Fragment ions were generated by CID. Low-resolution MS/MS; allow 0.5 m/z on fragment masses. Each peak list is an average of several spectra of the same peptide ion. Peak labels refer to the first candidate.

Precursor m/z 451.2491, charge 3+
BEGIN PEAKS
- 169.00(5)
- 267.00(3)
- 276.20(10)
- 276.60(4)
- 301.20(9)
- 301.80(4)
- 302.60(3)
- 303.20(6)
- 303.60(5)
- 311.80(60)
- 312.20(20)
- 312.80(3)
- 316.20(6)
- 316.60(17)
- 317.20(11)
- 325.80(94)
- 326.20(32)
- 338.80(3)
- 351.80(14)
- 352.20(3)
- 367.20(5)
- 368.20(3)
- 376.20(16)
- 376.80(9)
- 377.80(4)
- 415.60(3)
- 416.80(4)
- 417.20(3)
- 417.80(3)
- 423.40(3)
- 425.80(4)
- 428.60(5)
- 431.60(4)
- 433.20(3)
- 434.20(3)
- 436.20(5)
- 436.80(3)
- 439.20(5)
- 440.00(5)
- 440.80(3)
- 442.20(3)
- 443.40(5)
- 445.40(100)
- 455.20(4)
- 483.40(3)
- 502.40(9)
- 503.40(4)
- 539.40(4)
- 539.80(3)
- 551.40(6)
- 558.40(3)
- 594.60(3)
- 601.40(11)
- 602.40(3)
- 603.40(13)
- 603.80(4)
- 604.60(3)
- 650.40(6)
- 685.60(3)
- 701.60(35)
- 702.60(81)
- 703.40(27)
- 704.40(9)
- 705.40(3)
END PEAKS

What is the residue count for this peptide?
12 residues in total.

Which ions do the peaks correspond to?
- 502.40: y4
- 601.40: y5
- 301.20: y5²⁺
- 702.60: y6
- 351.80: y6²⁺
- 326.20: b3
- 551.40: b5
- 276.20: b5²⁺
- 650.40: b6
- 325.80: b6²⁺
- 376.20: b7²⁺
- 425.80: b8²⁺
- 539.40: b10²⁺
- 603.40: b11²⁺
- 445.40: prec-H2O³⁺
- 602.40: y5+i
- 703.40: y6+i

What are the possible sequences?
THSQPVTVNLQK
Confidence: very strong

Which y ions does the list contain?
y4, y5 and y6.

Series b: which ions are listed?
b3, b5, b6, b7, b8, b10 and b11.

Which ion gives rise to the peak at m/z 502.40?
Assignment for m/z 502.40: y4, i.e. the last 4 residues (NLQK), charge 1+.

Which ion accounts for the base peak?
m/z 445.40 corresponds to prec-H2O³⁺, i.e. the whole peptide after loss of water.